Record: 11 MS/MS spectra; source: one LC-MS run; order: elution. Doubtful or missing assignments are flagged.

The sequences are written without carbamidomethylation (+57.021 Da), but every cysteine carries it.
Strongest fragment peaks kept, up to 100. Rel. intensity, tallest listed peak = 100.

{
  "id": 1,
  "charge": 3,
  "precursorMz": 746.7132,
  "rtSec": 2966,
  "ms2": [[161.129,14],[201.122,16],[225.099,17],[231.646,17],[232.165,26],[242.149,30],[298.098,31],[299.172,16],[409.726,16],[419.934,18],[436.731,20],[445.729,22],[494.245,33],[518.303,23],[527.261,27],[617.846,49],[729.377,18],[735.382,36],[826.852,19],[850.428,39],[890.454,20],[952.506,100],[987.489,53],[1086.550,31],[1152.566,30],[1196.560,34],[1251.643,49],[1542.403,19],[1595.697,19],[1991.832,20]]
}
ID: unassigned

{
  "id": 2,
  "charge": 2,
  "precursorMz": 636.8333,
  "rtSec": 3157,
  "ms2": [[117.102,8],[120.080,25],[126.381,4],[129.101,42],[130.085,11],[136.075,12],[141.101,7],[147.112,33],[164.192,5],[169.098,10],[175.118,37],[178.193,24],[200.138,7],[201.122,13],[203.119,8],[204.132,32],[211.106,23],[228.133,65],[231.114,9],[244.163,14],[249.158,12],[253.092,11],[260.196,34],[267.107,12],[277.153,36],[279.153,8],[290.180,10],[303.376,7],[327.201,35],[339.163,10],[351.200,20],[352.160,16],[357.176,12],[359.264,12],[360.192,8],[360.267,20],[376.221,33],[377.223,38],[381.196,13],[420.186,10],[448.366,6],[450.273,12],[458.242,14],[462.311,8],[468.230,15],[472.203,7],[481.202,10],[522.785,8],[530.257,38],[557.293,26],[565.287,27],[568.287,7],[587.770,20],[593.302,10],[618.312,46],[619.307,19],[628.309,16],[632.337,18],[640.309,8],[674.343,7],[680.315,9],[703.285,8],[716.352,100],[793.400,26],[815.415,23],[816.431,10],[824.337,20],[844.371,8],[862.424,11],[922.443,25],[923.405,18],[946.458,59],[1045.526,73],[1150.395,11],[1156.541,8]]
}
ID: VQVMVPE(me)AETR
Posterior probability: 0.35
Other contenders: VQVMVPEAE(me)TR (prob. 0.35)
Matched peaks, assuming the first: 175.118 = y1 +R, 619.307 = y5, 716.352 = y6 +P, 815.415 = y7 +V, 946.458 = y8 +M, 1045.526 = y9 +V, 228.133 = b2 +VQ, 327.201 = b3 +V, 458.242 = b4 +M, 211.106 = b2-NH3, 200.138 = a2, 628.309 = prec-NH3^2+

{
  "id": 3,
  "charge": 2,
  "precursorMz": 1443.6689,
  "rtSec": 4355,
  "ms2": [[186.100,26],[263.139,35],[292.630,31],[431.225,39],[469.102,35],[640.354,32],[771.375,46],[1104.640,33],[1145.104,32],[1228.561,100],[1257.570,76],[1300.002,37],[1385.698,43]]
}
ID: VVGDREN(deam)GSDNLPSSAGSGDKPLSDPAPF
Posterior probability: 0.55
Other contenders: -
Matched peaks: 263.139 = y2 +PF, 431.225 = y4 +PA, 771.375 = b7, 1257.570 = b12, 1228.561 = b25^2+

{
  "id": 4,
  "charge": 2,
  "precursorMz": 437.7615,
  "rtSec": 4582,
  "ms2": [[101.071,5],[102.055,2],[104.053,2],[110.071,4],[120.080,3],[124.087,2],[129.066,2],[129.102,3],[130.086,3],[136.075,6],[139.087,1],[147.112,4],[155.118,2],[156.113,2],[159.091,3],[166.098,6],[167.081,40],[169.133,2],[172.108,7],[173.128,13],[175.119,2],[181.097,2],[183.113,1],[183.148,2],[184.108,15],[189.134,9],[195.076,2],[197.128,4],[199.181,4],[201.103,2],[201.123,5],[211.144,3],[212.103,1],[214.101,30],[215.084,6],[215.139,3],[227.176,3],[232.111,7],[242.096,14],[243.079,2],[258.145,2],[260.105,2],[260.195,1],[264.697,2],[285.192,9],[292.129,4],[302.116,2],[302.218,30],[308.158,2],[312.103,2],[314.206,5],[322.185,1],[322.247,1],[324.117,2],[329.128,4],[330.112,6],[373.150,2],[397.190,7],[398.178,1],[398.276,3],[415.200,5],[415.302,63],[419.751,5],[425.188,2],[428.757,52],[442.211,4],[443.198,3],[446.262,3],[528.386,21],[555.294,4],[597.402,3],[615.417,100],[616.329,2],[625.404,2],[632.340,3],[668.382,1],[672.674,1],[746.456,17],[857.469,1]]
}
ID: QMSLLLR(me)
Posterior probability: 0.90
Other contenders: -
Formula: C38H71N11O10S
Calculated monoisotopic mass: 873.5106 Da
Explained intensity: 66%
Matched peaks: 189.134 = y1 +R(me), 302.218 = y2 +L, 415.302 = y3 +L, 528.386 = y4 +L, 264.697 = y4^2+, 615.417 = y5 +S, 746.456 = y6 +M, 260.105 = b2 +QM, 172.108 = y1-NH3, 285.192 = y2-NH3, 398.276 = y3-NH3, 597.402 = y5-H2O, 242.096 = b2-H2O, 243.079 = b2-NH3, 329.128 = b3-H2O, 330.112 = b3-NH3, 442.211 = b4-H2O, 443.198 = b4-NH3, 555.294 = b5-H2O, 668.382 = b6-H2O, 101.071 = a1, 232.111 = a2, 428.757 = prec-H2O^2+, 173.128 = int. SL-CO, 183.113 = int. SL-H2O, 199.181 = int. LL-CO, 201.123 = int. SL, 227.176 = int. LL, 314.206 = int. SLL, 104.053 = immonium M

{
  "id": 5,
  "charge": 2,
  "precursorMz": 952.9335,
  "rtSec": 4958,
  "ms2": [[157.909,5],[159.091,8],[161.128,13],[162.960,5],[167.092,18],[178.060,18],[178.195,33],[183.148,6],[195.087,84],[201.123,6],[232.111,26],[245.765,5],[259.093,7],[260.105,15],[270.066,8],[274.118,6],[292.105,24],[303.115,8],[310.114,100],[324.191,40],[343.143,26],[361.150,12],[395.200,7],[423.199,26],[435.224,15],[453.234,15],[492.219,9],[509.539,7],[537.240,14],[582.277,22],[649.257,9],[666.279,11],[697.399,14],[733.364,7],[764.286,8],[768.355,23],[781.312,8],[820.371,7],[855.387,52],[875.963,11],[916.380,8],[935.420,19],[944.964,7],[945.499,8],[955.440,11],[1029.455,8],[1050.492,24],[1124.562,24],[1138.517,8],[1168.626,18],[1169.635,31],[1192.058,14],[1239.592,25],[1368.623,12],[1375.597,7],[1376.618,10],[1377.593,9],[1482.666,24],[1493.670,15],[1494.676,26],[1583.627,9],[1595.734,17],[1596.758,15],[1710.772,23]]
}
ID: no peptide assigned

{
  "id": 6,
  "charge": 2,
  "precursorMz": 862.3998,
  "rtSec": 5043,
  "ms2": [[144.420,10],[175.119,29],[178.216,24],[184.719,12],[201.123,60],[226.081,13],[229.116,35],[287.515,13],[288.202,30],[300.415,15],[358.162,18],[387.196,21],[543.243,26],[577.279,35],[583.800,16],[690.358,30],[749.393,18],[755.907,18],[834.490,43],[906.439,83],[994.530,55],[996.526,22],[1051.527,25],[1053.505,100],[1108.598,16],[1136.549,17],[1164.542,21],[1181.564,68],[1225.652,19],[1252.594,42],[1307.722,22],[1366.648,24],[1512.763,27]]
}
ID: DLENAQFSEIQME(me)R
Posterior probability: 0.85
Other contenders: -
Formula: C72H114N20O27S
Calculated monoisotopic mass: 1722.7883 Da
Explained intensity: 57%
Matched peaks: 175.119 = y1 +R, 577.279 = y4 +QME(me), 690.358 = y5 +I, 906.439 = y7 +SE, 1053.505 = y8 +F, 1181.564 = y9 +Q, 1252.594 = y10 +A, 1366.648 = y11 +N, 229.116 = b2 +DL, 358.162 = b3 +E, 543.243 = b5 +NA, 1164.542 = y9-NH3, 201.123 = a2

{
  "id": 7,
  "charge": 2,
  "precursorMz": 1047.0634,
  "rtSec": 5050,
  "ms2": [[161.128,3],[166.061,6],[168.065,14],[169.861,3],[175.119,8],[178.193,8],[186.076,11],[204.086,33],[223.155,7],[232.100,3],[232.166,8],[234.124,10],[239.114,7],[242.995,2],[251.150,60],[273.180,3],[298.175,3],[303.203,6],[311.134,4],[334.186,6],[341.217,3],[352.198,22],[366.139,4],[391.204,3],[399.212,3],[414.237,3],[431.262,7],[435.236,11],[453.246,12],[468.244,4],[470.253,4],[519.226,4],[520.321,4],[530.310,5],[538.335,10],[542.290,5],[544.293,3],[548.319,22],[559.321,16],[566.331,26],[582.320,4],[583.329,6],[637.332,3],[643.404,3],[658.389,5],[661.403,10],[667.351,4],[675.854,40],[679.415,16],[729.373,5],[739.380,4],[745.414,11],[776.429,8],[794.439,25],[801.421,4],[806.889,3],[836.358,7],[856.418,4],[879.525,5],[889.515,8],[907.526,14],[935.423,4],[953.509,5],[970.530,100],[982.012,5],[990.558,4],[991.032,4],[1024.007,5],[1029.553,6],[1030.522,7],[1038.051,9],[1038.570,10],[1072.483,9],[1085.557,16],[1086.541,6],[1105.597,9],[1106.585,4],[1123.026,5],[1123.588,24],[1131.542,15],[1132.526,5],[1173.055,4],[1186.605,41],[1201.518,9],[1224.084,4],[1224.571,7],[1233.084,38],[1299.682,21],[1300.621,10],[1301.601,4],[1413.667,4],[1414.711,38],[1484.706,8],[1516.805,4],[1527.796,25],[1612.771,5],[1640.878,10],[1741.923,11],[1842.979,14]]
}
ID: unknown

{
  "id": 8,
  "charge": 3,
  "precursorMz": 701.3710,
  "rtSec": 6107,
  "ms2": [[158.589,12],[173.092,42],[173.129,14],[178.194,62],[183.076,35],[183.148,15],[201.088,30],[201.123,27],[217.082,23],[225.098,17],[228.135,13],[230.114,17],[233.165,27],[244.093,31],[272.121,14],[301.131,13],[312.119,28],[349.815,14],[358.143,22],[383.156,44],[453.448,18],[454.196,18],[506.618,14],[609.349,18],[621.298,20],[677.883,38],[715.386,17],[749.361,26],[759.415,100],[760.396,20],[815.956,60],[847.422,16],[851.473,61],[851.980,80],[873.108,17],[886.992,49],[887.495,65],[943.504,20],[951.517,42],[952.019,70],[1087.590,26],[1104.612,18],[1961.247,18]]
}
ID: EAEAAIYHLQLFEELR(me)R
Posterior probability: 0.50
Other contenders: EAEAAIYHLQLFE(me)ELRR (prob. 0.15); EAEAAIYHLQLFEE(me)LRR (prob. 0.15); EAEAAIYHLQLFEELRR(me) (prob. 0.05)
Matched peaks, assuming the first: 1104.612 = y8, 609.349 = y9^2+ +L, 677.883 = y10^2+ +H, 759.415 = y11^2+ +Y, 815.956 = y12^2+ +I, 851.473 = y13^2+ +A, 886.992 = y14^2+ +A, 951.517 = y15^2+ +E, 201.088 = b2 +EA, 1087.590 = y8-NH3, 183.076 = b2-H2O, 312.119 = b3-H2O, 383.156 = b4-H2O, 454.196 = b5-H2O, 173.092 = a2, 301.131 = int. YH, 851.980 = y13^2+ 13C, 887.495 = y14^2+ 13C, 952.019 = y15^2+ 13C

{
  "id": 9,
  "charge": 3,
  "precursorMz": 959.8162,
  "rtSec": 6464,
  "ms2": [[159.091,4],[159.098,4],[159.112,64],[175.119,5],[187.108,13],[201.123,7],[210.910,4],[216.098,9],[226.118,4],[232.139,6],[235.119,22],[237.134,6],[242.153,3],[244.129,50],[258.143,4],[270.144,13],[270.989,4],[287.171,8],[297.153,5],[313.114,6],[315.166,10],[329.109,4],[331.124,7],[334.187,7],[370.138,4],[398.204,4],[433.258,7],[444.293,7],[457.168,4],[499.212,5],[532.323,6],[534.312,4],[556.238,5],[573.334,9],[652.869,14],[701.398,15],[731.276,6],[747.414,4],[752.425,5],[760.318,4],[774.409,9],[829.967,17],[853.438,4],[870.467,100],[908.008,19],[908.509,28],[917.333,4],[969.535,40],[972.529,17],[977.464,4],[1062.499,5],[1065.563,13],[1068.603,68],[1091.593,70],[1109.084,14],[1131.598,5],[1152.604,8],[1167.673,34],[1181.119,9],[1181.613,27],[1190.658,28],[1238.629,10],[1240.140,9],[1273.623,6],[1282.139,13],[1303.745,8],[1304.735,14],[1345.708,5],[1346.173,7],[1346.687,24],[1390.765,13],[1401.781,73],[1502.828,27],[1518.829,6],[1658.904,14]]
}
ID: SVGASDGSSWEGVGVTPHVVVPAEE(me)ALAR
Posterior probability: 0.40
Other contenders: SVGASDGSSWEGVGVTPHVVVPAEEALAR(me) (prob. 0.25)
Matched peaks, assuming the first: 175.119 = y1 +R, 573.334 = y5, 287.171 = y5^2+, 870.467 = y8 +PAE, 969.535 = y9 +V, 1068.603 = y10 +V, 1167.673 = y11 +V, 1304.735 = y12 +H, 652.869 = y12^2+, 1401.781 = y13 +P, 701.398 = y13^2+, 1502.828 = y14 +T, 829.967 = y16^2+ +GV, 908.008 = y18^2+ +GV, 972.529 = y19^2+ +E, 1065.563 = y20^2+ +W, 1109.084 = y21^2+ +S, 1152.604 = y22^2+ +S, 1181.119 = y23^2+ +G, 1238.629 = y24^2+ +D, 1282.139 = y25^2+ +S, 1346.173 = y27^2+ +GA, 187.108 = b2 +SV, 244.129 = b3 +G, 315.166 = b4 +A, 853.438 = y8-NH3, 1273.623 = y25-NH3^2+, 226.118 = b3-H2O, 297.153 = b4-H2O, 499.212 = b6-H2O, 556.238 = b7-H2O, 159.112 = a2, 201.123 = int. VT, 216.098 = int. GAS, 235.119 = int. PH, 237.134 = int. HV, 258.143 = int. GVT, 331.124 = int. GASD, 334.187 = int. PHV, 433.258 = int. PHVV, 532.323 = int. PHVVV, 159.091 = immonium W, 908.509 = y18^2+ 13C

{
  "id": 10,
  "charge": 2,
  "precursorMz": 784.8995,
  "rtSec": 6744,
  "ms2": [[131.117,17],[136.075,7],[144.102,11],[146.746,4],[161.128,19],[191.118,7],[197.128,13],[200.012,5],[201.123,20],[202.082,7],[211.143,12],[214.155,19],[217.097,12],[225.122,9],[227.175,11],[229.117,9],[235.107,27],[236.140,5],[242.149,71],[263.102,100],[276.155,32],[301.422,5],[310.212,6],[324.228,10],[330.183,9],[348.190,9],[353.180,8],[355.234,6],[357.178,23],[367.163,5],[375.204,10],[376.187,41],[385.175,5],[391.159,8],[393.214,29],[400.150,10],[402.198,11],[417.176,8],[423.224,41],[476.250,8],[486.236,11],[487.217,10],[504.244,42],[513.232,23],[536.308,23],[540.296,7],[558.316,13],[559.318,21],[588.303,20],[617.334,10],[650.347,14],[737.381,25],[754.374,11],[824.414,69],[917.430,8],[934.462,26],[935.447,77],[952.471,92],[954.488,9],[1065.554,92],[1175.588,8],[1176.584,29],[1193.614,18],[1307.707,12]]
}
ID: unassigned

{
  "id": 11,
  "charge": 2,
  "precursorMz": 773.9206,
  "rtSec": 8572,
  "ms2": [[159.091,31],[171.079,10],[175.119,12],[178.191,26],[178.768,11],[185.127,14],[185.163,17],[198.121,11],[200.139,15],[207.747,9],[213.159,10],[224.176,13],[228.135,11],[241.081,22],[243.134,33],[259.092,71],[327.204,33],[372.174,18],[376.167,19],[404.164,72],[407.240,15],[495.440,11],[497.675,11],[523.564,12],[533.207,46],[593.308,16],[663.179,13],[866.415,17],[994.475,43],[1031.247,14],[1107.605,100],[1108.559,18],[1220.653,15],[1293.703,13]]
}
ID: VLNLIQSWAD(me)AFR
Posterior probability: 0.35
Other contenders: VLNLIQSWADAFR(me) (prob. 0.25)
Matched peaks, assuming the first: 175.119 = y1 +R, 593.308 = y5, 866.415 = y7 +SW, 994.475 = y8 +Q, 1220.653 = y10 +LI, 213.159 = b2 +VL, 327.204 = b3 +N, 185.163 = a2, 159.091 = immonium W

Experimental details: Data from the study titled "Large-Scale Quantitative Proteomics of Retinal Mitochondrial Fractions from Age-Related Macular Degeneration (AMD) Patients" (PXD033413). Source species: Homo sapiens. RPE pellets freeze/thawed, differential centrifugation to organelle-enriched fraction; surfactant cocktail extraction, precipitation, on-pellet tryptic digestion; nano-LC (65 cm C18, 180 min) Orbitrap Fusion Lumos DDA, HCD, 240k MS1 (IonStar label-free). Recorded for this sample: material: retinal pigment epithelium, organelle-enriched fraction; clinical group: early AMD (Minnesota Grading System stage 2). Digestion of the proteins employed trypsin. Spectrometer: Orbitrap Fusion Lumos.